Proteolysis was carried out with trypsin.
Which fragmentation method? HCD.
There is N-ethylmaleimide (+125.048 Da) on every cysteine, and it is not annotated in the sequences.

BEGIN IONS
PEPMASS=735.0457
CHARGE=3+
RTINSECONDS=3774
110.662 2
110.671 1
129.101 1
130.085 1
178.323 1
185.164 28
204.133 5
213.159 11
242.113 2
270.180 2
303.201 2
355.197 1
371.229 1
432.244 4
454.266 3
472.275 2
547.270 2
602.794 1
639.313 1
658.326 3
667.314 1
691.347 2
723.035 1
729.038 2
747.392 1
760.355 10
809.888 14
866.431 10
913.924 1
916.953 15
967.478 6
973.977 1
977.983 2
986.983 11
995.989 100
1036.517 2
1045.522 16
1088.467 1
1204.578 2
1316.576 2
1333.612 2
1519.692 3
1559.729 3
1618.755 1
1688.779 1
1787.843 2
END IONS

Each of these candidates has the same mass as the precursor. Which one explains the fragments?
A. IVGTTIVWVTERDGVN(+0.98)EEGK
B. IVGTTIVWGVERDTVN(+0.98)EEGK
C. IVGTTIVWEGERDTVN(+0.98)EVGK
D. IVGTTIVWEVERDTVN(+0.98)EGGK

Answer C: IVGTTIVWEGERDTVN(+0.98)EVGK. b and y ion matches: 16 for A, 16 for B, 22 for C and 18 for D.

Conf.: very strong
Ion assignments: 129.101 is y1-H2O | 130.085 is y1-NH3 | 185.164 is a2 | 204.133 is y2 | 213.159 is b2 | 270.180 is b3 | 303.201 is y3 | 371.229 is b4 | 432.244 is y4 | 454.266 is b5-H2O | 472.275 is b5 | 547.270 is y5 | 602.794 is y11++ | 667.314 is y12++ | 729.038 is prec-H2O+++ | 747.392 is y7 | 760.355 is y13++ | 809.888 is y14++ | 866.431 is y15++ | 916.953 is y16++ | 967.478 is y17++ | 986.983 is y18-H2O++ | 995.989 is y18++ | 1036.517 is y19-H2O++ | 1045.522 is y19++ | 1204.578 is y11 | 1333.612 is y12 | 1519.692 is y13 | 1618.755 is y14